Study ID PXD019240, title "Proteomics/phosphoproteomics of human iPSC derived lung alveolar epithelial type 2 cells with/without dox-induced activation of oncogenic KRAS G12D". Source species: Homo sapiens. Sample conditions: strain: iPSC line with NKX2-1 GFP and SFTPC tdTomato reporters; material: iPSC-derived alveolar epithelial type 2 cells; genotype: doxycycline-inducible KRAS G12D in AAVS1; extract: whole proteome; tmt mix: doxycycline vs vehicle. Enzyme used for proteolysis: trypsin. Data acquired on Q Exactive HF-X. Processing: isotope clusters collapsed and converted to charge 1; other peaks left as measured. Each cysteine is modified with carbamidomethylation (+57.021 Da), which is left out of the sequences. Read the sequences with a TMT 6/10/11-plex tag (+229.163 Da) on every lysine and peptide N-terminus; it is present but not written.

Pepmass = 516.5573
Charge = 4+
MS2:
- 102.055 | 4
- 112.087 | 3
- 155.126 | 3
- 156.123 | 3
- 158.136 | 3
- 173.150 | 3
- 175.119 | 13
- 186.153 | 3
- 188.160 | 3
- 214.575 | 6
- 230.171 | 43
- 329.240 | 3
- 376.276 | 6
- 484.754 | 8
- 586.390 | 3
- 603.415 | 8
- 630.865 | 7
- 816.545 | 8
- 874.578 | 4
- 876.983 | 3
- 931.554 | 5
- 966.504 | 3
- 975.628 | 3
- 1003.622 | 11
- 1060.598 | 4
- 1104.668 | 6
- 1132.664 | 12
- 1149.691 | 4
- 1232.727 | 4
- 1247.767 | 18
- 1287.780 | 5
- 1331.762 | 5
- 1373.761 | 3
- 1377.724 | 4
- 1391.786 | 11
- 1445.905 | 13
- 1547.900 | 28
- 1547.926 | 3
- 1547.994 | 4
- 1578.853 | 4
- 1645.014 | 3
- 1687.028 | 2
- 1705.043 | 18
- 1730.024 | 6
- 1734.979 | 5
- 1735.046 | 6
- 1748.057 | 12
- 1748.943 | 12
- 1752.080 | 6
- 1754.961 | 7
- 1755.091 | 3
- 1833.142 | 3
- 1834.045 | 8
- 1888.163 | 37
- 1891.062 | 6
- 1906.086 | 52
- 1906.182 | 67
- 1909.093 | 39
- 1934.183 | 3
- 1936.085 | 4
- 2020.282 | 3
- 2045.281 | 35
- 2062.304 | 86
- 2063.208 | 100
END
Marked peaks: {"102.055": "Imm-E", "112.087": "Imm-R-NH3", "175.119": "y1", "230.171": "intact tag", "329.240": "b1", "586.390": "y3-NH3", "603.415": "y3", "630.865": "b7++", "874.578": "b4", "931.554": "y6", "975.628": "a5", "1003.622": "b5", "1060.598": "y7", "1104.668": "a6", "1132.664": "b6", "1331.762": "b8", "1377.724": "y10", "1734.979": "y11", "2063.208": "precursor"}
Proposed peptide: VKTSEEQAEAKR
P(correct): 90%
Precursor mass error: +0.5 ppm
Matched intensity: 30%
Source protein: Geranylgeranyl transferase type-2 subunit alpha (RABGGTA, Q92696)
Position in protein: 7-18
Protein's organism: Homo sapiens